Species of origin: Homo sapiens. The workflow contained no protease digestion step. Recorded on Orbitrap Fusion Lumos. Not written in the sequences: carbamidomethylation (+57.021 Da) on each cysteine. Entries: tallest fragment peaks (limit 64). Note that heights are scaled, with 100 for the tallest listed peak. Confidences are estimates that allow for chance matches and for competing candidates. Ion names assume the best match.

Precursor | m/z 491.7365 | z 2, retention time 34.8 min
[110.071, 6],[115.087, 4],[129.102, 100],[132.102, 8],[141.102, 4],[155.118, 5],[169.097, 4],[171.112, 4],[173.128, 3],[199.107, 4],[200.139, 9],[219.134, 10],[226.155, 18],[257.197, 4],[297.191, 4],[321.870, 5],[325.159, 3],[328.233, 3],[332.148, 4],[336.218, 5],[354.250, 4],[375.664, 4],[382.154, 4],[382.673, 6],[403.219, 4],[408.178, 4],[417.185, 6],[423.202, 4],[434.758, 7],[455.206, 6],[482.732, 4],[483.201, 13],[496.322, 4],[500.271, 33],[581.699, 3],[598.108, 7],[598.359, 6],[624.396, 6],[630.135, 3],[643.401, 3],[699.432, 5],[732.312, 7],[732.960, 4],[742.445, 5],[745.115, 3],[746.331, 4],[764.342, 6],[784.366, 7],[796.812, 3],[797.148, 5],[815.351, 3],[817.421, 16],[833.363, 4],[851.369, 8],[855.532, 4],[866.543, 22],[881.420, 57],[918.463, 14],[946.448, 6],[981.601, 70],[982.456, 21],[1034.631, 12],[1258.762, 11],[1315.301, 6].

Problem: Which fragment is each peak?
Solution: y1 at 132.102, y2 at 219.134, y4 at 403.219, y5 at 500.271, y7 at 784.366, y8 at 881.420, b2 at 199.107, b4 at 483.201, b7 at 764.342, b7(2+) at 382.673, b8 at 851.369, y8-64 at 817.421, b7-18 at 746.331, b8-18 at 833.363, b8-18(2+) at 417.185, a2 at 171.112, a4 at 455.206, prec-18(2+) at 482.732, int(PM(+15.99)H) at 382.154, Imm-H at 110.071

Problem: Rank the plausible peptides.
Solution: {"TPM(+15.99)HPPSSL": 0.99}

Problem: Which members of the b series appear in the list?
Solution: b2, b4, b7 and b8.

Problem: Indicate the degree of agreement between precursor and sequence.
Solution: Referenced to the computed m/z of 491.7368, the error is -0.5 ppm.

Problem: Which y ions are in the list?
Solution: y1, y2, y4, y5, y7 and y8.